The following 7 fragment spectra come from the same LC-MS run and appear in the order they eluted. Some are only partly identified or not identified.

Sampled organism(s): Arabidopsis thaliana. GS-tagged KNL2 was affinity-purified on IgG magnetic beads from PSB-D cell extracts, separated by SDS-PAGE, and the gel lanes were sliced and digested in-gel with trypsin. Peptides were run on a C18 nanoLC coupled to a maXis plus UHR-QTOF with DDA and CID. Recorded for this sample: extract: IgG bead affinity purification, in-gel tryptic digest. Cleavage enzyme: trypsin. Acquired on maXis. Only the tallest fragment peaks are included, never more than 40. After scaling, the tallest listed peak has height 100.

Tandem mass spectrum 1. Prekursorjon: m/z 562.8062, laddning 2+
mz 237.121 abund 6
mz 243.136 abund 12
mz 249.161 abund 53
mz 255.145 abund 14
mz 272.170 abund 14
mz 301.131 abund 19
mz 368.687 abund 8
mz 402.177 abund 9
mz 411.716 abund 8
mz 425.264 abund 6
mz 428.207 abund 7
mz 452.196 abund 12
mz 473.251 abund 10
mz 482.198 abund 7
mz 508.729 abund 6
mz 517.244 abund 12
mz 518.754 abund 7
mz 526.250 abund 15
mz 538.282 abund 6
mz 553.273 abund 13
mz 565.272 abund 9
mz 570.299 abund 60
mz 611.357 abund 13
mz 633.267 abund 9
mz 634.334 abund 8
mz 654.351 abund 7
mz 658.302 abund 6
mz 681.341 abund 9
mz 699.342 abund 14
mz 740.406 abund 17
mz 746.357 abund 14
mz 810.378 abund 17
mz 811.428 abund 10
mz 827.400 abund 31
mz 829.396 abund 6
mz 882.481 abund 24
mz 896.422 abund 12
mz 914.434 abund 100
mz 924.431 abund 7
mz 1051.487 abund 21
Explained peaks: 243.136 b2, 425.264 y3, 611.357 y5, 740.406 y6, 811.428 y7, 882.481 y8
Candidate sequences:
  LEAAESVIHR (prob. 90%)

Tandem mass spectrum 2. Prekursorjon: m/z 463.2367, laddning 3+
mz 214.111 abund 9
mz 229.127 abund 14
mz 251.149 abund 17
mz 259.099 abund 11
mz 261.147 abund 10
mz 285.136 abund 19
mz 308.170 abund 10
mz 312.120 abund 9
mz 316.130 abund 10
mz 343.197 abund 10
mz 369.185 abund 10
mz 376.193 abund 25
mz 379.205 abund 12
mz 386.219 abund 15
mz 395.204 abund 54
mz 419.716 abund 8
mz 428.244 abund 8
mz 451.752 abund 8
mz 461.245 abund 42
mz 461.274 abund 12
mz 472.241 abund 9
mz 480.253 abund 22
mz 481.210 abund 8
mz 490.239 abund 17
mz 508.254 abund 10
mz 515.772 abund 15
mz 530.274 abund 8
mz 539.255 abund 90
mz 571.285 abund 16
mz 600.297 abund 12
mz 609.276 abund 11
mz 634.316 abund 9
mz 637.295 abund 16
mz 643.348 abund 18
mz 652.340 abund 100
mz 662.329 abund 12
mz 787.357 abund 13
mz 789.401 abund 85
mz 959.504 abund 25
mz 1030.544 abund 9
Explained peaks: 251.149 LH internal, 308.170 GLH internal, 376.193 y3, 379.205 AGLH internal, 395.204 y6++, 451.752 y7++, 480.253 y8++, 515.772 y9++, 539.255 y4, 571.285 y10-H2O++, 652.340 y5, 789.401 y6, 959.504 y8, 1030.544 y9
Candidate sequences:
  VEEAGLHLYSNR (prob. 99%)

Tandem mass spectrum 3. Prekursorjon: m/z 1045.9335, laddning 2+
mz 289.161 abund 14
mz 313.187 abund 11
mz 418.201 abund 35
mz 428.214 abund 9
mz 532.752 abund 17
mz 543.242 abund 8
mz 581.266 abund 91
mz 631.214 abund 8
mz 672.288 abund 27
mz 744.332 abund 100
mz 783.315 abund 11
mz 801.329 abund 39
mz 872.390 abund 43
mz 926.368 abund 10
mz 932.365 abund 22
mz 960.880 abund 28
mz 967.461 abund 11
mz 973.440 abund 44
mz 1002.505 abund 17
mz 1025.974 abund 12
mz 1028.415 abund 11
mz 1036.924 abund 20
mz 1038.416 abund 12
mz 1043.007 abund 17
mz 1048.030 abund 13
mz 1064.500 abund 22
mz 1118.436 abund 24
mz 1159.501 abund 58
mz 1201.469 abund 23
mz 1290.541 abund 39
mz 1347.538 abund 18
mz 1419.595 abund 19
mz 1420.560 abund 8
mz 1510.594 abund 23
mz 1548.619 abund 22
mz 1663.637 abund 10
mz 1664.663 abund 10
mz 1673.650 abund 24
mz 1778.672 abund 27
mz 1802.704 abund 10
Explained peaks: 289.161 y2, 313.187 b4, 418.201 y3, 428.214 b5, 543.242 b6, 581.266 y4, 672.288 b7, 744.332 y5, 783.315 b8-H2O, 801.329 b8, 872.390 y6, 932.365 b9, 960.880 y16++, 973.440 y7, 1036.924 prec-H2O++, 1118.436 b11, 1159.501 y9, 1201.469 b12-H2O, 1290.541 y10, 1347.538 b13, 1419.595 y11, 1510.594 b14, 1548.619 y12, 1663.637 y13, 1673.650 b15, 1778.672 y14, 1802.704 b16
Candidate sequences:
  AVAADDEEMDATQYYENR (prob. 99%)

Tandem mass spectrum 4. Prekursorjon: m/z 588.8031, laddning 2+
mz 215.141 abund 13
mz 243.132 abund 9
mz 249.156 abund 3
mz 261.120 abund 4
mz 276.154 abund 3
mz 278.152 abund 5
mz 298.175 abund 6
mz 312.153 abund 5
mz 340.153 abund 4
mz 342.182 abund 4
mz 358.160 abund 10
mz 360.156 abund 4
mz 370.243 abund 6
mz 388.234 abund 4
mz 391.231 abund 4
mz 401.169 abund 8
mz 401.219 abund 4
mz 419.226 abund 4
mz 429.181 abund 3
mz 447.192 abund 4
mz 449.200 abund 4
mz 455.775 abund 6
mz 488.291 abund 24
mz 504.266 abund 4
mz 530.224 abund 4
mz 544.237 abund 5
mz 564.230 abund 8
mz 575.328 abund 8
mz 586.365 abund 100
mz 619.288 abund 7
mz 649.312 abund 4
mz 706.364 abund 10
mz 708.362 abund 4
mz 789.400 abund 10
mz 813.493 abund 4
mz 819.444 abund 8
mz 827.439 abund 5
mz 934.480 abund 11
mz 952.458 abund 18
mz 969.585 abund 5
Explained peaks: 215.141 a2, 243.132 b2, 278.152 y2, 298.175 SPI internal, 340.153 b3-H2O, 342.182 PIM internal, 358.160 b3, 360.156 DIM internal, 391.231 y3, 401.219 y7-H2O++, 447.192 DIMS internal, 488.291 y4, 575.328 y5, 706.364 y6, 819.444 y7, 934.480 y8
Candidate sequences:
  LEDIMSPIMK (prob. 99%)

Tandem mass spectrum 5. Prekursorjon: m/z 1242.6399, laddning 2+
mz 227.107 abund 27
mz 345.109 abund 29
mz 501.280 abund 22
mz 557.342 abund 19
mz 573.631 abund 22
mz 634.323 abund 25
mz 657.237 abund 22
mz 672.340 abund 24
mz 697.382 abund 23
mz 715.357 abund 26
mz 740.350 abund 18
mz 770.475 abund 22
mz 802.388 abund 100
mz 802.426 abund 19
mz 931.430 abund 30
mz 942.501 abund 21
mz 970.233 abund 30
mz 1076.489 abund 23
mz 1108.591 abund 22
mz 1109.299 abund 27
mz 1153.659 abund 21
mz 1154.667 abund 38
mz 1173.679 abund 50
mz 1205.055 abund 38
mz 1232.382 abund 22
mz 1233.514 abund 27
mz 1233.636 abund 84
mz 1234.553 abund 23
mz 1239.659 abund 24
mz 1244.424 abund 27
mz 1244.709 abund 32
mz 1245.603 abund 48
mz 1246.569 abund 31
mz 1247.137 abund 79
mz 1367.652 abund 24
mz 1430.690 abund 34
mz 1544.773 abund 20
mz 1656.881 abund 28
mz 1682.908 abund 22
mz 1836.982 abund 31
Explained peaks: 501.280 y4, 672.340 b6, 802.388 y7, 931.430 y8, 1153.659 b11, 1233.636 prec-H2O++, 1430.690 y13, 1682.908 b16, 1836.982 b18
Candidate sequences:
  VLNMVDGVLLVVDSVEGPM[+15.9949]PQTR (prob. 90%)

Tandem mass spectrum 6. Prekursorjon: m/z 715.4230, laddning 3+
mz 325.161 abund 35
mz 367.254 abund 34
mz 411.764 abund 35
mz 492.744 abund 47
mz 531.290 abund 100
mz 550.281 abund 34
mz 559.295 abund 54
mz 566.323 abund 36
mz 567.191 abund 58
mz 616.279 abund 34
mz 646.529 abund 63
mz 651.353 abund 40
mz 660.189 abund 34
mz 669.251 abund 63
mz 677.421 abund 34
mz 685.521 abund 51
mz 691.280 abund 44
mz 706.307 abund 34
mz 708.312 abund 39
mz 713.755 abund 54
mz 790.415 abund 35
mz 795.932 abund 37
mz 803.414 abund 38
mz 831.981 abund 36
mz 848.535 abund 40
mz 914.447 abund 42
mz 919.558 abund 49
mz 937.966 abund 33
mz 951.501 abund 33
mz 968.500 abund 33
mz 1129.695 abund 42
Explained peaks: 803.414 b8, 848.535 y7, 919.558 y8, 1129.695 y10
Candidate sequences:
  MIPYAAGVIVPLALTFLVQK (prob. 60%)

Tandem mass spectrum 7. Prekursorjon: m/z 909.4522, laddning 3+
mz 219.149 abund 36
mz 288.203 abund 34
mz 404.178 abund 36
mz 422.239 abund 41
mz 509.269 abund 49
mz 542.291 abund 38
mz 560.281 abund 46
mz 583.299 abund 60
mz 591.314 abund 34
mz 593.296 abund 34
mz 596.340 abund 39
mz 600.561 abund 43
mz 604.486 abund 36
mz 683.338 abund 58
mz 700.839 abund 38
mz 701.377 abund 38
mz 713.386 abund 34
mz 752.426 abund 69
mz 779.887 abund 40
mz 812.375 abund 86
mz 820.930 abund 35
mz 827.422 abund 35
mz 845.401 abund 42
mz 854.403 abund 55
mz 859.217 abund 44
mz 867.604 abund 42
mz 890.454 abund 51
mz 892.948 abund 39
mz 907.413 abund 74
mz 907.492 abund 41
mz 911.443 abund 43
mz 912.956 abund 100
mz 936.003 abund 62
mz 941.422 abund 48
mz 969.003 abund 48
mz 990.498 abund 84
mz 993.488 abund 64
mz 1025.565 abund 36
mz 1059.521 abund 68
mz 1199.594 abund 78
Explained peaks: 422.239 y3, 509.269 y4, 683.338 y6, 812.375 y7, 820.930 y14++, 911.443 y8, 1199.594 b9
Candidate sequences:
  IFPLC[+57.0215]EYYLLIDQFVESSSQFK (prob. 90%)